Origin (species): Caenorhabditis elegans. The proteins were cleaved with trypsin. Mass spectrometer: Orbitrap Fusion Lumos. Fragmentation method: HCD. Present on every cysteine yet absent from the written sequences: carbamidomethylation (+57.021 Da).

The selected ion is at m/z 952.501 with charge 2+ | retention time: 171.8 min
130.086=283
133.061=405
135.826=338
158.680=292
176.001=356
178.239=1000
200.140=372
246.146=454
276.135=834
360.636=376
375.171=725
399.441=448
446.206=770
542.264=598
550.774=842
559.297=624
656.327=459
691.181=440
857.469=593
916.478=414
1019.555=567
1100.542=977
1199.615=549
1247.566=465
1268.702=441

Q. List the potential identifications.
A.
- NLM[+15.9949]AIANINEVFQALLN: 99%

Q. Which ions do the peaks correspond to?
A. y1 (133.06), a2 (200.14), y2 (246.15), internal FQ (276.14), b3 (375.17), b4 (446.21), b5-NH3 (542.26), b5 (559.30), b8 (857.47), y8-NH3 (916.48), b10 (1100.54), b11 (1199.62)

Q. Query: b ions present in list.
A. b3, b4, b5, b8, b10 and b11.

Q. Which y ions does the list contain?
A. y1 and y2.

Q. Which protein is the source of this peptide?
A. AP complex subunit beta (apb-1, Q9N4F3), residues 939 to 955.